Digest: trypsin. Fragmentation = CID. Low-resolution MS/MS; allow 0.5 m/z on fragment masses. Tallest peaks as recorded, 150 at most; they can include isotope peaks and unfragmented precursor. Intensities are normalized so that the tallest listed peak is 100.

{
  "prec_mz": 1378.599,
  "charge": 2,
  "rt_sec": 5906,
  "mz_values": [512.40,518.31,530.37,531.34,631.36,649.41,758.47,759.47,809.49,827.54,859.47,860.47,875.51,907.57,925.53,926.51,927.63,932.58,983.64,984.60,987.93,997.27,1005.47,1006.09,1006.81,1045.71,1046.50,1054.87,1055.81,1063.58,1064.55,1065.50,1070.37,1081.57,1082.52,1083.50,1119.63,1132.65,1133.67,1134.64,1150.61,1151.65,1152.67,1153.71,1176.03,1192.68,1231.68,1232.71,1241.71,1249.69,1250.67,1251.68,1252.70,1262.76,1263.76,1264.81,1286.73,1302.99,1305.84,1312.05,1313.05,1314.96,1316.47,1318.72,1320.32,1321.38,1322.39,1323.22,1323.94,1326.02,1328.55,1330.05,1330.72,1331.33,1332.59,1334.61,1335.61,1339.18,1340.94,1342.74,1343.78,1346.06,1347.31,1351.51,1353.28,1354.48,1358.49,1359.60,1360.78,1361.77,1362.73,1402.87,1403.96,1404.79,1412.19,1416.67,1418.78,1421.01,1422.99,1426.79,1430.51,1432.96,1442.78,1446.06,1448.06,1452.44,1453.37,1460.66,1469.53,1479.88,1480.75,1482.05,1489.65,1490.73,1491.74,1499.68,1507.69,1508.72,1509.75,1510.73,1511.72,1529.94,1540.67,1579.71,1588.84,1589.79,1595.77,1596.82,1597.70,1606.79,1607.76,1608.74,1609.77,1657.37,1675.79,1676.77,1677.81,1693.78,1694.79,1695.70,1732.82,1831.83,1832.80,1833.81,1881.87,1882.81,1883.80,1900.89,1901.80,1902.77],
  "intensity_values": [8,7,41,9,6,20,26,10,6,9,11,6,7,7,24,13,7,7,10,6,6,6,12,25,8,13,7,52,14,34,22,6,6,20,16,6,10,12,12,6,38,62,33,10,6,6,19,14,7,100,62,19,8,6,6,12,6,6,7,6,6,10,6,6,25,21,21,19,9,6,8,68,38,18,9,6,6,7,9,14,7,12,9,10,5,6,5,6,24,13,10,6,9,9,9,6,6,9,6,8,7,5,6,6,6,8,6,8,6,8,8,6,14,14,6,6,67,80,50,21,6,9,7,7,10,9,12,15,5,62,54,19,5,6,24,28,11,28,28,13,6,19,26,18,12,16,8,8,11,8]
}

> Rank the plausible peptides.
GAFMLEPEGMSPMEPAGVS[Phospho]PMPGTQK (98%)

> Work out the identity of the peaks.
530.37  y5
758.47  y7 +PM
925.53  y8 +S[Phospho]
1081.57  y10 +GV
1249.69  y12 +PA
1509.75  y14 +ME
1606.79  y15 +P
1693.78  y16 +S
1881.87  y18 +GM
1054.87  y20++ +PE
649.41  b6
875.51  b8 +PE
932.58  b9 +G
1063.58  b10 +M
1150.61  b11 +S
1507.69  b14 +PME
1675.79  b16 +PA
1732.82  b17 +G
1831.83  b18 +V
512.40  y5-H2O
827.54  y8-H3PO4
983.64  y10-H3PO4
1151.65  y12-H3PO4
1231.68  y12-H2O
1508.72  y15-H3PO4
1595.77  y16-H3PO4
1676.77  y16-NH3
631.36  b6-H2O
1132.65  b11-H2O
1489.65  b14-H2O
1900.89  b19-H3PO4
1330.05  precursor-H3PO4++
531.34  y5 M+1
759.47  y7 M+1
984.60  y10-H3PO4 M+1
1082.52  y10 M+1
1232.71  y12-H2O M+1
1250.67  y12 M+1
1490.73  b14-H2O M+1
1510.73  y14 M+1
1596.82  y16-H3PO4 M+1
1607.76  y15 M+1
1677.81  y16-NH3 M+1
1694.79  y16 M+1
1832.80  b18 M+1
1882.81  y18 M+1
1901.80  b19-H3PO4 M+1